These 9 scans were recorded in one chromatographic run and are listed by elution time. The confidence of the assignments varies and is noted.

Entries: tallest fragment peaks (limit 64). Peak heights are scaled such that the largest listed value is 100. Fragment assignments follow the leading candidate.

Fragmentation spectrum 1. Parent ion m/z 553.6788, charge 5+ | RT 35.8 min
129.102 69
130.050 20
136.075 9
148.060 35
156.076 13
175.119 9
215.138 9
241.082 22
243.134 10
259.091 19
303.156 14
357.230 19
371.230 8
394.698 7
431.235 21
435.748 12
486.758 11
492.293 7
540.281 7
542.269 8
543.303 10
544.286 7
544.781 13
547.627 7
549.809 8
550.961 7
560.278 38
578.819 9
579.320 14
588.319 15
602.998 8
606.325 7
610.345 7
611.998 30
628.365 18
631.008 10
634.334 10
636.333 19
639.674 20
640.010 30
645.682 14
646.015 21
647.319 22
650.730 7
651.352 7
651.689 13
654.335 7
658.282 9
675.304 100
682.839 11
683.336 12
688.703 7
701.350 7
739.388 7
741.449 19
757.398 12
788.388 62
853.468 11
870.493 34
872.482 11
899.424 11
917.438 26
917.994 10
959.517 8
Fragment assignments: {"486.76": "y9++", "543.30": "y10++ +L", "578.82": "y11++ +A", "636.33": "y12++ +D", "647.32": "b14++", "682.84": "b15++ +A", "129.10": "y1-H2O+", "683.34": "b15++ iso1"}
Hits:
1) KRSAGDALHEGGGGAEDALGPRDVEATK (60%)
Precursor neutral mass: 2763.358 Da
Probably co-isolated: KKLEELELDEQQR/3 at m/z 553.30, with y1+ 175.12, y3+ 431.24, y4+ 560.28, b5+ 628.37, y5+ 675.30, b6+ 741.45, y6+ 788.39, b7+ 870.49, y7+ 917.44

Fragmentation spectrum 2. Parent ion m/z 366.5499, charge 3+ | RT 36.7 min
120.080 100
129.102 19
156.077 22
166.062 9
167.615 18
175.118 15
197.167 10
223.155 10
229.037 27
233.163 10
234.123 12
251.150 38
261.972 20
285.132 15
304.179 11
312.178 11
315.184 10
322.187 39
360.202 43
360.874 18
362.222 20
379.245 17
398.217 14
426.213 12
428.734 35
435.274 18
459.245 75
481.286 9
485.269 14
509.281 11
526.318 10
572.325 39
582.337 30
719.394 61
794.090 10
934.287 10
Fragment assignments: {"156.08": "y1+ +H", "312.18": "y2+ +R", "459.25": "y3+ +F", "572.33": "y4+ +I", "719.39": "y5+ +F", "360.20": "y5++", "428.73": "y6++ +H", "485.27": "y7++ +L", "379.25": "b3+ +KLH", "526.32": "b4+ +F", "362.22": "b3-NH3+", "509.28": "b4-NH3+", "360.87": "precursor-NH3+++", "223.16": "internal LH-CO", "251.15": "internal LH", "285.13": "internal HF", "398.22": "internal LHF", "120.08": "immonium F"}
Hits:
1) KLHFIFRH (99%)
Formula: C54H80N16O9
Precursor neutral mass: 1096.628 Da

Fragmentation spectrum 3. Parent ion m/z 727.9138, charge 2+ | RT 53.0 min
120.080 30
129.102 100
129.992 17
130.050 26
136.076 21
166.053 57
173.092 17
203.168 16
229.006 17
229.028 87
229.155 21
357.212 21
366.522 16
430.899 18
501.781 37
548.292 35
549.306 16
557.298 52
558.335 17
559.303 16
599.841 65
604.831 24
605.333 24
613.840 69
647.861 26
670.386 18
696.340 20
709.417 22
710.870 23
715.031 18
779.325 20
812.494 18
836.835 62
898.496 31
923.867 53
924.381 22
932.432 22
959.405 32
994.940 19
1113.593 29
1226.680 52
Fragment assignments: {"229.16": "y2+ +LP", "357.21": "b3+ +KID", "898.50": "b8+", "1113.59": "b10+ +SQ", "557.30": "b10++", "1226.68": "b11+ +I", "613.84": "b11++", "670.39": "b12++ +L", "548.29": "b10-H2O++", "604.83": "b11-H2O++", "605.33": "b11-NH3++"}
Hits:
1) KIDQKAVDSQILP (90%)
Formula: C64H111N17O21
Protein match: Large ribosomal subunit protein eL6 (RPL6, Q02878)
Precursor neutral mass: 1453.813 Da

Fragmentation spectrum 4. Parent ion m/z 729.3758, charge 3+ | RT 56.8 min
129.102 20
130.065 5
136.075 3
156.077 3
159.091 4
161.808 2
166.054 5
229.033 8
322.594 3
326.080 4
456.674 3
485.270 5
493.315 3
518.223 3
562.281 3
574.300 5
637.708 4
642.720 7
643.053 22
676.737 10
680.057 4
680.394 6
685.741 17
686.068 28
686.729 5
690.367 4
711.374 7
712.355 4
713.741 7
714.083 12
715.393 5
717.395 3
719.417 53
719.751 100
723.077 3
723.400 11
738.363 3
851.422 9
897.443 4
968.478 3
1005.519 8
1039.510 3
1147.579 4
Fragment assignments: {"562.28": "y5+", "690.37": "y6+ +K", "1005.52": "y9+ +SEV", "1147.58": "y11+ +AA", "574.30": "y11++", "851.42": "y16++", "485.27": "b4+", "711.37": "b6+ +PE", "897.44": "b7+ +W", "968.48": "b8+ +A", "1039.51": "b9+ +A", "159.09": "immonium W"}
Hits:
1) KNLEPEWAAAASEVKEQTKG (90%)
Formula: C95H152N26O33
Protein match: Protein disulfide-isomerase A6 (PDIA6, Q15084)
Precursor neutral mass: 2185.106 Da

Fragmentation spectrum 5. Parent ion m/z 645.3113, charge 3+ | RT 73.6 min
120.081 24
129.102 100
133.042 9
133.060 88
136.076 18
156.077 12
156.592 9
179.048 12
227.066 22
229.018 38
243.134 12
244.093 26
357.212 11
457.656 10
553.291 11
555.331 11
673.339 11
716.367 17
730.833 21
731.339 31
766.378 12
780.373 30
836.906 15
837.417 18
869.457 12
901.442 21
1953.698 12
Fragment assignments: {"133.06": "y1+ +N", "357.21": "b3+ +KLD", "716.37": "b6+ +LMD", "730.83": "b13++", "780.37": "b14++ +V", "836.91": "b15++ +L", "901.44": "b16++ +E", "244.09": "y2-H2O+", "731.34": "b13++ iso1"}
Hits:
1) KLDLMDEGTDARDVLEN (90%)
Formula: C79H132N22O32S
Precursor neutral mass: 1932.912 Da

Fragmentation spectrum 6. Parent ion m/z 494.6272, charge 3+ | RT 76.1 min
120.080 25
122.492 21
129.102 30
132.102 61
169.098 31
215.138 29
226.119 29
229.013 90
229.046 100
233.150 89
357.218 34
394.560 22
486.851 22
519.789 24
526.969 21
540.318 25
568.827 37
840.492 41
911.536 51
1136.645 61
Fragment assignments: {"132.10": "y1+ +L", "233.15": "y2+ +T", "840.49": "b7+", "911.54": "b8+ +A", "540.32": "b10++ +PA", "1136.65": "b11+ +G", "568.83": "b11++", "215.14": "y2-H2O+", "169.10": "internal AP", "226.12": "internal PAG"}
Hits:
1) KREDLVVAPAGITL (90%)
Formula: C66H116N18O20
Protein match: Inosine-5'-monophosphate dehydrogenase 2 (IMPDH2, P12268)
Precursor neutral mass: 1480.860 Da

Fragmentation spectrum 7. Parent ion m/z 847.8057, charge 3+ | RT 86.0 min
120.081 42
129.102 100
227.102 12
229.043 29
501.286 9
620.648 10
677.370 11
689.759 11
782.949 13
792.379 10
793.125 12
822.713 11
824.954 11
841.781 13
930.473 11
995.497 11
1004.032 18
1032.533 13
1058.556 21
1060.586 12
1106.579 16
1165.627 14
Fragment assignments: {"1058.56": "y18++", "782.95": "b14++", "1004.03": "b18++", "1060.59": "b19++ +I", "1106.58": "y19-NH3++", "824.95": "b15-NH3++", "120.08": "immonium F"}
Hits:
1) KALIVEPSRELAEQTLNNIKQF (60%)
Precursor neutral mass: 2540.395 Da

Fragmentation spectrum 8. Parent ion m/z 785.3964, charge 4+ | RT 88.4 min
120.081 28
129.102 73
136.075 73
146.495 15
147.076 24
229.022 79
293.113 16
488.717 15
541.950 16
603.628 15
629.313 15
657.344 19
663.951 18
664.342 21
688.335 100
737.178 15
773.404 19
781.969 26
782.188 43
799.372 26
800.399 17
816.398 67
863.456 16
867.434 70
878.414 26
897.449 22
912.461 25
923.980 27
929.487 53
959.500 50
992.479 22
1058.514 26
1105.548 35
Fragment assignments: {"147.08": "y1+ +Q", "688.34": "y6+", "816.40": "y7+ +Q", "929.49": "y8+ +L", "1058.51": "y9+ +E", "878.41": "b8+", "992.48": "b9+ +N", "1105.55": "b10+ +I", "867.43": "b16++", "923.98": "b17++ +L", "959.50": "b18++ +A", "912.46": "b25+++", "799.37": "y7-NH3+", "293.11": "internal YE", "120.08": "immonium F", "136.08": "immonium Y"}
Hits:
1) KSAFSEEVNIKTAEAQLAYELQGAREQQ (90%)
Formula: C135H216N38O48
Protein match: Flotillin-2 (FLOT2, Q14254)
Precursor neutral mass: 3137.556 Da

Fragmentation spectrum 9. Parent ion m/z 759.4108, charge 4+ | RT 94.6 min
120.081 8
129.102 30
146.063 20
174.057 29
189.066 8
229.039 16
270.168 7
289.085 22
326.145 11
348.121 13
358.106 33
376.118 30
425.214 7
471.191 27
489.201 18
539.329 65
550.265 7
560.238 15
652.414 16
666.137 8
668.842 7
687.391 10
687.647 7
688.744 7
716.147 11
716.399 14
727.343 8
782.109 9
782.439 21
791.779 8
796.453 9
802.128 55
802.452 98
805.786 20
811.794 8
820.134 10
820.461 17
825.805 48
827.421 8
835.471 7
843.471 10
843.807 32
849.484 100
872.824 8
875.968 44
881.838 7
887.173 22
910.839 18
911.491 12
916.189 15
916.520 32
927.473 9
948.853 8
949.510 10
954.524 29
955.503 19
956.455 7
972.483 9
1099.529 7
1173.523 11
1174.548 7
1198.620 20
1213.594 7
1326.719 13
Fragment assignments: {"688.74": "y17+++", "802.13": "y20+++ +PQD", "825.81": "y21+++ +A", "849.48": "y22+++ +A", "887.17": "y23+++ +L", "916.19": "y24+++ +S", "687.39": "y24++++", "954.52": "y25+++ +D", "716.15": "y25++++", "174.06": "b1+ +(+42.01)-M", "289.09": "b2+ +D", "376.12": "b3+ +S", "489.20": "b4+ +L", "560.24": "b5+ +A", "955.50": "b17++", "358.11": "b3-H2O+", "471.19": "b4-H2O+", "146.06": "a1+", "348.12": "a3+", "687.65": "y24++++ iso1", "716.40": "y25++++ iso1", "916.52": "y24+++ iso1"}
Hits:
1) (+42.01)-MDSLAAPQDRLVEQLLSPRTQAQRRL (90%)
Formula: C128H220N42O41S
Protein match: Isoform 2 of Septin-5 (SEPTIN5, Q99719-2)
Precursor neutral mass: 3033.614 Da

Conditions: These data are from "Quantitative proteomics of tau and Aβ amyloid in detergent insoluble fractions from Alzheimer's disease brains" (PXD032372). The sample comes from Homo sapiens. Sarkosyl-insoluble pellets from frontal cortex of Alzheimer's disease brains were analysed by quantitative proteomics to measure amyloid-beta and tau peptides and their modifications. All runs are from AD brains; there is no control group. Experimental condition: material: frontal cortex; clinical group: Alzheimer's disease. The sample was digested using Lys-N. Acquisition: HCD on Orbitrap Eclipse.